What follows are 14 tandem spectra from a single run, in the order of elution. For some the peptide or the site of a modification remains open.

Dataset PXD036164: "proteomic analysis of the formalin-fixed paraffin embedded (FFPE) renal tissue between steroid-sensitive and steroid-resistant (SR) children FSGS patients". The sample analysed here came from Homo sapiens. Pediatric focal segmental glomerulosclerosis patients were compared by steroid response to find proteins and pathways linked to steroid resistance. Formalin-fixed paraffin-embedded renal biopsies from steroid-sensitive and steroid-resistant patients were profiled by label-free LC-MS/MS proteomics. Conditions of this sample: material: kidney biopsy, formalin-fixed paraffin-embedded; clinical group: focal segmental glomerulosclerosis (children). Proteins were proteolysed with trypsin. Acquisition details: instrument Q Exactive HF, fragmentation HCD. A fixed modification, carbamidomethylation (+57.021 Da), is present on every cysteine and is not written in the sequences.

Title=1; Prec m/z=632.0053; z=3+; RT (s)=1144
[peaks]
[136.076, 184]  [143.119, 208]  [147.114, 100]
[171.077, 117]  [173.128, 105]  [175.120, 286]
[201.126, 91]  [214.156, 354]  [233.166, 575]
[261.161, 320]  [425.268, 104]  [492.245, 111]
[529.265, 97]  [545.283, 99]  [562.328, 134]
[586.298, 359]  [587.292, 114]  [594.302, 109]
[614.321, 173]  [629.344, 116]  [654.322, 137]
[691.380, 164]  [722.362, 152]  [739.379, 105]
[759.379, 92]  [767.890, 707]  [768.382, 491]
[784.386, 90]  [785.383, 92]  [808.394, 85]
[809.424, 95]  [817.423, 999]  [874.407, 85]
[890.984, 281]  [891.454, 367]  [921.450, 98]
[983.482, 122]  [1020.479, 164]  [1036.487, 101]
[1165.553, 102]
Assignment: IFVGGIK[Methyl]EDTEEHHLR, less likely, 35%; alternatively LFVGGIK[Methyl]EDTEEHHLR, less likely, 35%; alternatively IFVGGIKE[Methyl]DTEEHHLR, less likely, 15%
Matched peaks (best match):
175.120	y1
233.166	a2
261.161	b2
425.268	y3
545.283	y14³⁺
562.328	y4
654.322	y10²⁺
739.379	y12²⁺
759.379	y13-NH3²⁺
767.890	y13²⁺
817.423	y14²⁺
921.450	y7
1036.487	y8

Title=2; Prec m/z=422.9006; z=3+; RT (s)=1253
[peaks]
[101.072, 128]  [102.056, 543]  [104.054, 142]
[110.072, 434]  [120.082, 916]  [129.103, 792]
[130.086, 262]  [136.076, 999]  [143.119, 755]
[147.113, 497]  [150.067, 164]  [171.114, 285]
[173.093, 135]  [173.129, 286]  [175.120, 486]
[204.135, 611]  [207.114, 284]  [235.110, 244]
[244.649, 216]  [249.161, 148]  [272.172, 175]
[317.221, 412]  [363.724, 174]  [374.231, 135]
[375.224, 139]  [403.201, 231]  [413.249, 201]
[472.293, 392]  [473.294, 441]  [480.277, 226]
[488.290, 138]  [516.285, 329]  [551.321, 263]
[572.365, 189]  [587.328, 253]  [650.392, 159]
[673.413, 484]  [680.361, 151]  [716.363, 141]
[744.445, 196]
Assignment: MK[Methyl]EIAEAYLGK, more likely than not, 65%; alternatively MKE[Methyl]IAEAYLGK, less likely, 20%
Same sequence; the site is what is uncertain.
Matched peaks (best match):
102.056	Imm-E
104.054	Imm-M
129.103	y1-H2O
130.086	y1-NH3
136.076	Imm-Y
147.113	y1
204.135	y2
317.221	y3
403.201	b3
480.277	y4
488.290	a4
516.285	b4
551.321	y5
587.328	b5
680.361	y6
716.363	b6

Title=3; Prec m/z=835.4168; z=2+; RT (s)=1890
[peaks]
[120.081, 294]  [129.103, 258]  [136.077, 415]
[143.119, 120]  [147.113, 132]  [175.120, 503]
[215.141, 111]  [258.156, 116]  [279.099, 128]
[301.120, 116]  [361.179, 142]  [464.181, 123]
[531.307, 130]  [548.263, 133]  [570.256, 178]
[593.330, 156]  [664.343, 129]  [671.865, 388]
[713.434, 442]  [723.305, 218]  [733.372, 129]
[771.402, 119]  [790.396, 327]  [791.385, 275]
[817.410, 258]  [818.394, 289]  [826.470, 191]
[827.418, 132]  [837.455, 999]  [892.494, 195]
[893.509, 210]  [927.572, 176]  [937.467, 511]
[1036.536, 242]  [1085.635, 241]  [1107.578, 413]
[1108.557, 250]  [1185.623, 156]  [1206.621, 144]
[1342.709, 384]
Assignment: YDGQVAVFGSDLQE[Methyl]K, more likely than not, 75%; alternatively YDGQVAVFGSD[Methyl]LQEK, less likely, 5%; alternatively other, less likely, 20%
Same sequence; the site is what is uncertain.
Matched peaks (best match):
120.081	Imm-F
129.103	y1-H2O
136.077	Imm-Y
147.113	y1
279.099	b2
464.181	b4
531.307	y4
733.372	y6
790.396	y7
937.467	y8
1036.536	y9
1107.578	y10

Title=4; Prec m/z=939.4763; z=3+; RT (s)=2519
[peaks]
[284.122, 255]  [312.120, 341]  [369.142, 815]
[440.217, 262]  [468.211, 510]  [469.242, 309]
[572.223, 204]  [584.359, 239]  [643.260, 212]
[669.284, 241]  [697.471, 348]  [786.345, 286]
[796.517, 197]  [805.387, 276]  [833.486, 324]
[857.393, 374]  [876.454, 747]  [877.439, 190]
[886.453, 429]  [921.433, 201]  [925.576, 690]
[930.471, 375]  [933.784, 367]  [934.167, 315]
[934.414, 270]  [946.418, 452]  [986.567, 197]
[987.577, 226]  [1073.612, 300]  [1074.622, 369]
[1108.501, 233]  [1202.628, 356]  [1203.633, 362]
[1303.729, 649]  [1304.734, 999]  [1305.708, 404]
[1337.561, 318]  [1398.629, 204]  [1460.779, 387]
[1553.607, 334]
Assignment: K[Methyl]TVAGIIVEPIQSEGGDNHASDDFFR, less likely, 35%; alternatively other, more likely than not, 65%
Matched peaks:
669.284	y12²⁺
697.471	b7
786.345	y6
796.517	b8
857.393	y7
925.576	b9
933.784	p-NH3³⁺
946.418	y17²⁺
1108.501	y9
1337.561	y12
1553.607	y14

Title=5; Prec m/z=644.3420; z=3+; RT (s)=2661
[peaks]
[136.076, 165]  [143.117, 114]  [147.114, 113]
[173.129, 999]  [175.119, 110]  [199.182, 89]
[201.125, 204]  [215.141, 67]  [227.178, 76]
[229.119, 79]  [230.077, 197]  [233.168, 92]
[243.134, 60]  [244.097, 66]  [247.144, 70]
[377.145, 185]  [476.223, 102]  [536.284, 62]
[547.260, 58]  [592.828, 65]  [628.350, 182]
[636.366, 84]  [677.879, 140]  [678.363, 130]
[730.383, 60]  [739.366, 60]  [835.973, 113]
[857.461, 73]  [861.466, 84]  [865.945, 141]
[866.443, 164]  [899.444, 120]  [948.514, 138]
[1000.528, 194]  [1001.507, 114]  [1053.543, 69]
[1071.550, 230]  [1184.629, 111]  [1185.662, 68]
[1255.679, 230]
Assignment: TVDNFVALATGEK[Methyl]GFGYK, less likely, 25%; alternatively TVDNFVALATGE[Methyl]KGFGYK, less likely, 10%; alternatively other, more likely than not, 65%
Same sequence; the site is what is uncertain.
Matched peaks (best match):
136.076	Imm-Y
147.114	y1
173.129	a2
201.125	b2
230.077	internal-DN
247.144	internal-FV
536.284	y10²⁺
592.828	y11²⁺
628.350	y12²⁺
677.879	y13²⁺
865.945	y16²⁺
866.443	y16²⁺ isotope
1000.528	y9
1053.543	y10-H2O
1071.550	y10
1184.629	y11
1255.679	y12

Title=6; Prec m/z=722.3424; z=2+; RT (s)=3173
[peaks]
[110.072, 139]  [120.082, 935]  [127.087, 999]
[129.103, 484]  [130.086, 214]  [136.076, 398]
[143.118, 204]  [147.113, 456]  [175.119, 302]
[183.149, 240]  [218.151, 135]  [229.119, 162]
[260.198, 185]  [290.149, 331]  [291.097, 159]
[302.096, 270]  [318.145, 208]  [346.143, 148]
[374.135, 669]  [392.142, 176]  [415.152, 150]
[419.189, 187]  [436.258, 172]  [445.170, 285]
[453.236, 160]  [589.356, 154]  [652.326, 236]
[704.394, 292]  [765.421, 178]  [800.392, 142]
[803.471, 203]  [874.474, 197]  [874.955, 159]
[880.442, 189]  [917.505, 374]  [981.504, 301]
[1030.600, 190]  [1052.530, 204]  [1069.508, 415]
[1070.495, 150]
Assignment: [Formyl]-DFTATDLSEFAAK, highly likely, 85%; alternatively other, less likely, 15%
Matched peaks:
120.082	Imm-F
129.103	y1-H2O
130.086	y1-NH3
147.113	y1
218.151	y2
290.149	internal-FAA
291.097	b2
374.135	b3-H2O
392.142	b3
436.258	y4
445.170	b4-H2O
652.326	y6
765.421	y7
880.442	y8
981.504	y9
1052.530	y10

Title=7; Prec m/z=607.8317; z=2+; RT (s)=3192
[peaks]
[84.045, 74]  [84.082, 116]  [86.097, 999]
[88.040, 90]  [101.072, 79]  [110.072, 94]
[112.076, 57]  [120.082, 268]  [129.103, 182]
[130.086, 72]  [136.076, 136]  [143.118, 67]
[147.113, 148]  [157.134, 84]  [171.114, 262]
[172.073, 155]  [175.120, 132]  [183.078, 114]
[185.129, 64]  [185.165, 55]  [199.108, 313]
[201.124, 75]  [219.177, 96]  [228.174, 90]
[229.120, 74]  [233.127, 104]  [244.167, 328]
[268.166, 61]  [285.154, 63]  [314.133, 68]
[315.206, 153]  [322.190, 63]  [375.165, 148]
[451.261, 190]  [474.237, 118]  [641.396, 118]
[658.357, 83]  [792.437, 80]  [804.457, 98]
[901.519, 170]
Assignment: [Formyl]-GLDPYNVLAPK, more likely than not, 80%; alternatively other, less likely, 20%
Matched peaks:
84.082	Imm-K-NH3
86.097	Imm-L/I
88.040	Imm-D
129.103	y1-H2O
130.086	y1-NH3
136.076	Imm-Y
147.113	y1
157.134	internal-LA-CO
171.114	a2
185.129	internal-LA
199.108	b2
201.124	internal-LD-CO
229.120	internal-LD
244.167	y2
314.133	b3
315.206	y3
375.165	internal-PYN
451.261	y8²⁺
474.237	internal-PYNV
641.396	y6
658.357	internal-PYNVLA
804.457	y7
901.519	y8

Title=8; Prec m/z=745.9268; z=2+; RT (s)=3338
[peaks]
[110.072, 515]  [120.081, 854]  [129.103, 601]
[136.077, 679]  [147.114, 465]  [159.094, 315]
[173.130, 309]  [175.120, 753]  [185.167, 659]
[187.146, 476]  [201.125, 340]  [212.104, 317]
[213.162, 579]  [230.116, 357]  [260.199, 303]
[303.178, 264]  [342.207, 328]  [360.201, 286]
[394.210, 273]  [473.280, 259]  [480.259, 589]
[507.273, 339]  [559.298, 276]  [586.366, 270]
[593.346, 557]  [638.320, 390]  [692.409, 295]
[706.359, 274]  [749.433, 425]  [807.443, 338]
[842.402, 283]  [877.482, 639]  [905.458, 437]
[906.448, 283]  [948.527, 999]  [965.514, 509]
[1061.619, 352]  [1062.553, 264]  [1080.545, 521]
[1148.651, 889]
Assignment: AASISLAQYLINAR, almost certain, 99%
Matched peaks:
136.077	Imm-Y
175.120	y1
212.104	b3-H2O
230.116	b3
360.201	y3
473.280	y4
586.366	y5
749.433	y6
877.482	y7
905.458	b9
948.527	y8
1061.619	y9
1148.651	y10

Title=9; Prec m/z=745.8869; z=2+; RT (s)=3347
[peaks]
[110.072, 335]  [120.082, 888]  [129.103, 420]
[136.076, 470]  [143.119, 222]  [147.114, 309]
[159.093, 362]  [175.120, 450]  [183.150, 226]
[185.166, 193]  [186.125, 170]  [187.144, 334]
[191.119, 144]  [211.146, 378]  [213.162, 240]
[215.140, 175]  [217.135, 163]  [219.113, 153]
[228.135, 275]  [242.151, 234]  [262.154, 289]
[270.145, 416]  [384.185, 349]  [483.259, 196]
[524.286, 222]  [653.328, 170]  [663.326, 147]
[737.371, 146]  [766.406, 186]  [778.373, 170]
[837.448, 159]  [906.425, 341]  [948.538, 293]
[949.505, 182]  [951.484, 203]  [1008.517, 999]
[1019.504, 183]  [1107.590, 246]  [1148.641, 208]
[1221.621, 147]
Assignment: [Formyl]-QINVGNALEYVSR, highly likely, 90%
Matched peaks:
136.076	Imm-Y
175.120	y1
228.135	internal-IN
242.151	a2
262.154	y2
270.145	b2
384.185	b3
483.259	b4
524.286	y4
653.328	y5
737.371	p-NH3²⁺
766.406	y6
837.448	y7
951.484	y8
1008.517	y9
1107.590	y10
1221.621	y11

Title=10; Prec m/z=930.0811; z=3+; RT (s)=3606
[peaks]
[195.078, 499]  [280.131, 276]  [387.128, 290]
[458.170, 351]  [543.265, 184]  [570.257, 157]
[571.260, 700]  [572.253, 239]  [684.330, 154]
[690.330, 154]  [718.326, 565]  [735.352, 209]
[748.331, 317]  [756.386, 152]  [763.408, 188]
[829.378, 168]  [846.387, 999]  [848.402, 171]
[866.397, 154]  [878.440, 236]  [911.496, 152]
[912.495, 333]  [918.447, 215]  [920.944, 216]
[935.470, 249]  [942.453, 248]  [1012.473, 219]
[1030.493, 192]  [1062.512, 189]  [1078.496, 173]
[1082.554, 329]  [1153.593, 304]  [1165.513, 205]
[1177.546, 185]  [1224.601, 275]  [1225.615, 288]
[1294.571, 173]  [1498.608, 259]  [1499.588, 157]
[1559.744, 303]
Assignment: CPEALFQPSFLGM[Oxidation]ESCGIHETTFN, highly likely, 90%
Matched peaks:
280.131	y2
387.128	b3
458.170	b4
543.265	a5
571.260	b5
690.330	a6
718.326	b6
748.331	y6
846.387	b7
918.447	y8
1012.473	b9-H2O
1030.493	b9
1165.513	y10
1177.546	b10
1294.571	y11
1498.608	y13

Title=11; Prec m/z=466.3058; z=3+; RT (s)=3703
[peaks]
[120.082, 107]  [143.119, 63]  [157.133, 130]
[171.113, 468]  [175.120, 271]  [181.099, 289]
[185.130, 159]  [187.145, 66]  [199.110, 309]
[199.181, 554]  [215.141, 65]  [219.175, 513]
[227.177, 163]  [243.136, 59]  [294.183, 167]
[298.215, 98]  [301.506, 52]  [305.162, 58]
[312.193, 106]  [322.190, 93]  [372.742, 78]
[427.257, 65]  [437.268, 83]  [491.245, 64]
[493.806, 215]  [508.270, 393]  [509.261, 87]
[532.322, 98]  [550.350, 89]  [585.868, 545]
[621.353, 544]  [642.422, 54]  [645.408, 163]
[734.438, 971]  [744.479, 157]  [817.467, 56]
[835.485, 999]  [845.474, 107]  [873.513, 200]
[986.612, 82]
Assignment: LIALLEVLSQK[Methyl]R, highly likely, 85%; alternatively other, less likely, 15%
Matched peaks:
175.120	y1
199.181	a2
227.177	b2
298.215	b3
372.742	y6²⁺
427.257	internal-ALLE
437.268	y7²⁺
493.806	y8²⁺
532.322	y4
550.350	y9²⁺
585.868	y10²⁺
645.408	y5
744.479	y6
873.513	y7
986.612	y8

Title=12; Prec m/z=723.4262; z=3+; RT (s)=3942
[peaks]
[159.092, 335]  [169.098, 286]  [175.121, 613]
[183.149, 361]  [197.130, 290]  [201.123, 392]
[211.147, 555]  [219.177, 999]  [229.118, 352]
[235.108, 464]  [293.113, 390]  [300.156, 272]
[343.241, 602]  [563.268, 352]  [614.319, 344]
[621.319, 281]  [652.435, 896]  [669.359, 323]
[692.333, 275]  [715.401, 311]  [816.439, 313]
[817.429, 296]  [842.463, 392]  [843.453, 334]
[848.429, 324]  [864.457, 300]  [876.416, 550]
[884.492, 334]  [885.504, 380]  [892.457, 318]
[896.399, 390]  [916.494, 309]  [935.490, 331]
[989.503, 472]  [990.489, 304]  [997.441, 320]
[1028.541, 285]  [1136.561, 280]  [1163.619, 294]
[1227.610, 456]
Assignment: TK[Methyl]VM[Oxidation]QEEIFGPILPIVPVK, less likely, 20%; alternatively TKVM[Oxidation]QEE[Methyl]IFGPILPIVPVK, less likely, 5%; alternatively TKVM[Oxidation]QE[Methyl]EIFGPILPIVPVK, less likely, 5%; alternatively other, more likely than not, 70%
Same sequence; the site is what is uncertain.
Matched peaks (best match):
343.241	b3
652.435	y6
876.416	b7
989.503	b8
1136.561	b9

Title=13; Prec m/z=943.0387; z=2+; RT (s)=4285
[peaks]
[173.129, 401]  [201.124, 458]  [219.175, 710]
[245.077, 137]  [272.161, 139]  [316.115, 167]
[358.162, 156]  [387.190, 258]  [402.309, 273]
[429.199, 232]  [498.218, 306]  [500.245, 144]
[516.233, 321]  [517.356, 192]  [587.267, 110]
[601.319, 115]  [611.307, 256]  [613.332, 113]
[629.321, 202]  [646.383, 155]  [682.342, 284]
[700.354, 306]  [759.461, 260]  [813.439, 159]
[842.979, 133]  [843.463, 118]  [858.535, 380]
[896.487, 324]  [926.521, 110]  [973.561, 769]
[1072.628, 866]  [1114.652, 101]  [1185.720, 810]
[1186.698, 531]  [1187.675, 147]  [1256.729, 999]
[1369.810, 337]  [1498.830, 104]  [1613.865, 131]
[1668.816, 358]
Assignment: SLADELALVDVLEDK[Methyl]LK, more likely than not, 80%; alternatively SLADELALVDVLEDKLK[Methyl], less likely, 5%; alternatively other, less likely, 15%
Same sequence; the site is what is uncertain.
Matched peaks (best match):
173.129	a2
201.124	b2
245.077	internal-DE
272.161	b3
316.115	internal-ADE
358.162	internal-DEL
387.190	b4
402.309	y3
429.199	internal-LADE
498.218	b5-H2O
516.233	b5
601.319	a6
611.307	b6-H2O
629.321	b6
646.383	y5
682.342	b7-H2O
700.354	b7
759.461	y6
813.439	b8
842.979	y15²⁺
858.535	y7
973.561	y8
1072.628	y9
1185.720	y10

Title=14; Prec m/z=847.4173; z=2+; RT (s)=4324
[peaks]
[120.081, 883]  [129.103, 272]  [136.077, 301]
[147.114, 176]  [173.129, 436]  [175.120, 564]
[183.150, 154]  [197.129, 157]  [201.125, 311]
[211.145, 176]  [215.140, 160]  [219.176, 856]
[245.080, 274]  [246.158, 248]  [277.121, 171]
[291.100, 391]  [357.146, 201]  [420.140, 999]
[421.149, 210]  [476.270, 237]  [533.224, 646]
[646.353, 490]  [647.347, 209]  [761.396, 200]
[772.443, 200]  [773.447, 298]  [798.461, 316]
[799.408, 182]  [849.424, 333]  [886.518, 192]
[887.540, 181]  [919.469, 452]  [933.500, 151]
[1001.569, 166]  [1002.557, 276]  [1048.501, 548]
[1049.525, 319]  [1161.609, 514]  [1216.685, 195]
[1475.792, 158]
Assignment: [Formyl]-FDEILEASDGIMVAR, highly likely, 85%; alternatively other, less likely, 15%
Matched peaks:
120.081	Imm-F
175.120	y1
245.080	internal-DE
246.158	y2
291.100	b2
420.140	b3
476.270	y4
533.224	b4
761.396	y7
919.469	y9
1048.501	y10
1161.609	y11